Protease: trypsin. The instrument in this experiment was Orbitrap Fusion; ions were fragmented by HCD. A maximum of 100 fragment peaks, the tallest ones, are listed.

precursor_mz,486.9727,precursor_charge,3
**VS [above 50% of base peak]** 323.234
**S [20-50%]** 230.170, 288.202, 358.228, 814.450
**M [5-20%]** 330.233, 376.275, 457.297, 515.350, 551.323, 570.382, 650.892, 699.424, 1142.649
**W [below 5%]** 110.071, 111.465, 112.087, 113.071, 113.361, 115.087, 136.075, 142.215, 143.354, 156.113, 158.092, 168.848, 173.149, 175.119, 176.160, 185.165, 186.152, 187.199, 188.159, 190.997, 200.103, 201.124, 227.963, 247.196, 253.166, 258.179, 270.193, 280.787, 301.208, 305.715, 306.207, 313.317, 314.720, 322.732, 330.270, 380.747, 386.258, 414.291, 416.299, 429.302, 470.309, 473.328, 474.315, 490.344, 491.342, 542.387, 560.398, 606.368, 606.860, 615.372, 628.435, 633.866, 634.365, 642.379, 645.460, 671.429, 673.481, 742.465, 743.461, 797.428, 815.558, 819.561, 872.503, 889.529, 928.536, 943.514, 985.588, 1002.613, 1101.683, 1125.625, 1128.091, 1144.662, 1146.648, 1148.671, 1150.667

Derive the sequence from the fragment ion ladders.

Given a precursor m/z of 486.9727 and a charge of 3+, the neutral mass equals 1457.896 Da.

The y-ion series, read from the C-terminus, with a start of 19.018 (water plus a proton):
y1 376.275: +357.257 = K(+229.16)
y3 645.460: +269.185 = a gap consistent with L/I + R
y5 889.529: +244.069 = a gap consistent with D + E, or M(+15.99) + P
y6 1002.613: +113.084 = L/I
y7 1101.683: +99.070 = V
Difference between MH+ and the last y ion: 357.22 = Q with the terminal +229.16

b ladder, starting at 1.007 for a proton, read from the N-terminus:
b1 358.228: +357.221 = Q with the terminal +229.16
b2 457.297: +99.069 = V
b3 570.382: +113.085 = L/I
b4 699.424: +129.042 = E
b5 814.450: +115.026 = D
Last b ion to whole peptide (MH+, less water): 626.44 = a gap (residues unknown)

What the steps support is (tmt)-QVLED<269.185>K(tmt); they leave the rest open. L = Leu or Ile.

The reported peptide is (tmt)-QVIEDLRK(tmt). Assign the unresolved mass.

269.185: LR, 269.185 by calculation
Total: 1457.897 Da calculated, 1457.896 Da from the precursor.

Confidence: 99%
Annotated peaks: 376.275 = y1; 645.460 = y3; 323.234 = y3++; 380.747 = y4++; 889.529 = y5; 1002.613 = y6; 1101.683 = y7; 358.228 = b1; 457.297 = b2; 570.382 = b3; 699.424 = b4; 814.450 = b5; 515.350 = y2-NH3; 258.179 = y2-NH3++; 628.435 = y3-NH3; 314.720 = y3-NH3++; 743.461 = y4-NH3; 872.503 = y5-NH3; 985.588 = y6-NH3; 797.428 = b5-NH3; 330.233 = a1; 429.302 = a2; 542.387 = a3; 671.429 = a4; 270.193 = internal LR; 112.087 = R-NH3 immonium; 230.170 = whole tag